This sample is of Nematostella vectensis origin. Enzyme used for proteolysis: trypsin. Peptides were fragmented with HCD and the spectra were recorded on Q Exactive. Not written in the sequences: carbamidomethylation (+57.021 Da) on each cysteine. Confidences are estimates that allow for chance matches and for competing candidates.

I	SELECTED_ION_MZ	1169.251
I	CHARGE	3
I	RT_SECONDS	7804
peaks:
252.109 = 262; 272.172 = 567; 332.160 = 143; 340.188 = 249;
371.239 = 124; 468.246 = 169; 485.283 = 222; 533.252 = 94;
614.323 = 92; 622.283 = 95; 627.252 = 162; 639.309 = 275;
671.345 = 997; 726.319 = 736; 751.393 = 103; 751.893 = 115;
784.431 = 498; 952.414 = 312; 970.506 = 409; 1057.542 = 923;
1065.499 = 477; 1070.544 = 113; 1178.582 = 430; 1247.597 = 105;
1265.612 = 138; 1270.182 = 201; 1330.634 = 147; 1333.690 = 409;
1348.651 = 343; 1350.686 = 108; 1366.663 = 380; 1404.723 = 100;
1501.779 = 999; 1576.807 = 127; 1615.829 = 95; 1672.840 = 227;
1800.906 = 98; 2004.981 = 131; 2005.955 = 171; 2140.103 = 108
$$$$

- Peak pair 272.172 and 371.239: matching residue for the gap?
  The residue matching the gap of 99.067 is valine (V), residue mass 99.068.

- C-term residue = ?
  Arginine [R].

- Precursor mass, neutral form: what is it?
  Result 3504.731 Da; calc: (m/z − 1.00728) × 3.

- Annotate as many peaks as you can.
    1501.78 y13+
  671.35 y6+
  1057.54 y9+
  726.32 b6+
  272.17 y2+
  784.43 y7+
  1065.50 b9+
  1178.58 b10+
  970.51 y8+
  1333.69 y11+
  1366.66 b12+
  1348.65 b12-H2O+
  952.41 b8+
  639.31 internal PIEQGN
  252.11 b2+
  340.19 internal PEI
  1672.84 y15+
  485.28 y4+
  468.25 internal PIEQ
  627.25 b5+
  332.16 internal PAY
  1265.61 b11+
  2004.98 b18+
  1576.81 b14+
  371.24 y3+
  751.89 y13++ M+1
  1070.54 y19++
  1247.60 b11-H2O+
  751.39 y13++
  1404.72 y12+
  1800.91 y16+
  1615.83 y14+
  533.25 b9++
  614.32 y5+

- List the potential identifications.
  NHPYDVPEIISTPIEQGNPAYLSWIGENVPR (confident)

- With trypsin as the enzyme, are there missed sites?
  Missed cleavages: none.

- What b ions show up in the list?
  b2, b5, b6, b8, b9, b10, b11, b12, b14 and b18.

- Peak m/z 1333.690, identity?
  Ion y11+ is the peak at m/z 1333.690: the last 11 residues (YLSWIGENVPR), charge 1+.

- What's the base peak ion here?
  That peak, m/z 1501.779, is y13+: the last 13 residues (PAYLSWIGENVPR), charge 1+.